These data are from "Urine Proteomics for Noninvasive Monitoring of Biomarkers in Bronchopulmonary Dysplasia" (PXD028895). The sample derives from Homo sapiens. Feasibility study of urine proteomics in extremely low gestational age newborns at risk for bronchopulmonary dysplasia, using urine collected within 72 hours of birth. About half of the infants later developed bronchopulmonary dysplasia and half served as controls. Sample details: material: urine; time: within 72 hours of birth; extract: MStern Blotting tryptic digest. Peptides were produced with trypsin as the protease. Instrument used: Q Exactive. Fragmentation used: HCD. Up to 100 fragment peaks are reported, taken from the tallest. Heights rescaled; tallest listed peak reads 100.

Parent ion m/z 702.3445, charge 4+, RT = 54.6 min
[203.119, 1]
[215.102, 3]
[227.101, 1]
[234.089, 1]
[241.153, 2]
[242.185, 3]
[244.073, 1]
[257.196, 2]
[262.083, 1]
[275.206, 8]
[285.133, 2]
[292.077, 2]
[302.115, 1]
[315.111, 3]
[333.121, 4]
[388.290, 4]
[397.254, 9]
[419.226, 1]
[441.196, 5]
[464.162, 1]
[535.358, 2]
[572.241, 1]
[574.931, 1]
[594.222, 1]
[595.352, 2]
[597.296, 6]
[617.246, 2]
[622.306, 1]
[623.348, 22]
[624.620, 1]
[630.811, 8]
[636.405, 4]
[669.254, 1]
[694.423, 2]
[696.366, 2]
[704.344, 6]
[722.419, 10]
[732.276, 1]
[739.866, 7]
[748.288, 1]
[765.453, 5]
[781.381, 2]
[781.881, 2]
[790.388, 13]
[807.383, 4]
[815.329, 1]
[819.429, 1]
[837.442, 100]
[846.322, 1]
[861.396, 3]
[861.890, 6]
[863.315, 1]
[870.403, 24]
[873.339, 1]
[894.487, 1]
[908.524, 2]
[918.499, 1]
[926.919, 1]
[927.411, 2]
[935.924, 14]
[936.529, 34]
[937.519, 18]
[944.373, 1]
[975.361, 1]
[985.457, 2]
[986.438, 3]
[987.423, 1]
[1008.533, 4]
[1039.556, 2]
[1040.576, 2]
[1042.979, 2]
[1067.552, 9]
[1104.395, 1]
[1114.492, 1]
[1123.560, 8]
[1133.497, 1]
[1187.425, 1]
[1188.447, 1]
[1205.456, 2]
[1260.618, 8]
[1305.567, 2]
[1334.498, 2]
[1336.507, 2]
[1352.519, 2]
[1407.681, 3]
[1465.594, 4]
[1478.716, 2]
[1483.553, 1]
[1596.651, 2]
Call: (+27.99)-LVRPEVDVMC(+57.02)TAFHDNEETFLKK (0.85)
Calculated monoisotopic mass: 2805.3466 Da | Precursor error: +0.8 ppm | Protein: Albumin (ALB, P02768) | Location: 139-161 | Measured neutral mass: 2805.349 Da | Residues whose order the peaks leave open: L1-V2, P4-E5
Peak assignments:
m/z 837.442: b7
m/z 870.403: y14^2+
m/z 623.348: b5
m/z 935.924: y15^2+
m/z 790.388: y13^2+
m/z 722.419: b6
m/z 1067.552: b9
m/z 397.254: b3
m/z 1260.618: y10
m/z 275.206: y2
m/z 630.811: y10^2+
m/z 1123.560: y9
m/z 739.866: y12^2+
m/z 704.344: y11^2+
m/z 861.890: y14-17^2+
m/z 765.453: y6
m/z 441.196: internal PEVD
m/z 1008.533: y8
m/z 636.405: y5
m/z 333.121: internal C(+57.02)TA
m/z 388.290: y3
m/z 1407.681: y11
m/z 242.185: internal LK
m/z 861.396: y14-18^2+
m/z 315.111: internal C(+57.02)TA-18
m/z 215.102: internal VD
m/z 1039.556: a9
m/z 535.358: y4
m/z 595.352: a5
m/z 292.077: internal MC(+57.02)
m/z 1042.979: y17^2+
m/z 781.881: y13-17^2+
m/z 927.411: y15-17^2+
m/z 285.133: internal FH
m/z 781.381: y13-18^2+
m/z 985.457: y16^2+
m/z 694.423: a6
m/z 257.196: y2-18
m/z 241.153: b2
m/z 1478.716: y12
m/z 262.083: internal C(+57.02)T
m/z 894.487: y7
m/z 918.499: b8-18
m/z 819.429: b7-18
m/z 926.919: y15-18^2+
m/z 244.073: internal C(+57.02)T-18
m/z 227.101: internal PE
m/z 234.089: internal C(+57.02)T-28
m/z 464.162: internal MC(+57.02)TA
m/z 419.226: b7^2+